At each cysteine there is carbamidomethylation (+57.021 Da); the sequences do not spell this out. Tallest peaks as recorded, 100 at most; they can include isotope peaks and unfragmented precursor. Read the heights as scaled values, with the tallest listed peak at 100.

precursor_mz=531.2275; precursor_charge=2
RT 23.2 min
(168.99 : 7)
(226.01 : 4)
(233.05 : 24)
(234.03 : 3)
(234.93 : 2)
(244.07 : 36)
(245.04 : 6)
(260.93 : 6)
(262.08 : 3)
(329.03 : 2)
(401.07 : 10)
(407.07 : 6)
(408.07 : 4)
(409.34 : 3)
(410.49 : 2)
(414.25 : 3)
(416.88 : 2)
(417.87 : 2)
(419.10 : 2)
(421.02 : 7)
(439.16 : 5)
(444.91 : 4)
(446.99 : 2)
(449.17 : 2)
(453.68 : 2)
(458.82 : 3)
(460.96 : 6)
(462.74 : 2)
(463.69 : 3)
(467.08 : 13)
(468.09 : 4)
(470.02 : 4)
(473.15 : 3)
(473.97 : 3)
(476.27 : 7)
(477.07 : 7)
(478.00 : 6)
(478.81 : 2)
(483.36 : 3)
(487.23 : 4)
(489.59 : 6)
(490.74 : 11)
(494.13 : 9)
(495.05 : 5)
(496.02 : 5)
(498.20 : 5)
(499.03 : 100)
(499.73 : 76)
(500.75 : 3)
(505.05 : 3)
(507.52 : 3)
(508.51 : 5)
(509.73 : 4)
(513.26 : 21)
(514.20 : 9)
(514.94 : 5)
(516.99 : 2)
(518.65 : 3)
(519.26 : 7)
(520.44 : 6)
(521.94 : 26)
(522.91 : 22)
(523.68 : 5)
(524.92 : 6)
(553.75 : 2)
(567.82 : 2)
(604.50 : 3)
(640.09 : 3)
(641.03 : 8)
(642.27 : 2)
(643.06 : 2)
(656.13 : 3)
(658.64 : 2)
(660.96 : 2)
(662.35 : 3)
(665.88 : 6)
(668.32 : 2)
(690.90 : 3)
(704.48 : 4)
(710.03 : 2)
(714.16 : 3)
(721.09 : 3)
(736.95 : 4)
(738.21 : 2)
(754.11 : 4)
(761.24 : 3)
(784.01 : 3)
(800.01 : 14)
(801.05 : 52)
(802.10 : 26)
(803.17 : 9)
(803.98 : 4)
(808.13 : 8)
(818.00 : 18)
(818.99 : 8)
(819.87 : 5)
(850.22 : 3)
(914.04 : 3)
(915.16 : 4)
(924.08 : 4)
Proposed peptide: M(+15.99)ICM(+15.99)SYPK
Confidence: 99%
Formula: C44H72N10O14S3
Precursor neutral mass: 1060.440 Da
Stretches of unproven order: M1-I2
Fragment ions: 233.05 a2, 244.07 y2, 260.93 b2, 401.07 y6^2+, 407.07 y3, 421.02 b3, 494.13 y4, 521.94 parent-18^2+, 641.03 y5, 800.01 b6-18, 801.05 y6, 802.10 y6 iso1, 818.00 b6, 818.99 b6 iso1, 915.16 b7

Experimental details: Proteins were digested with trypsin. Fragmented by CID. Fragment m/z values are accurate only to about 0.5.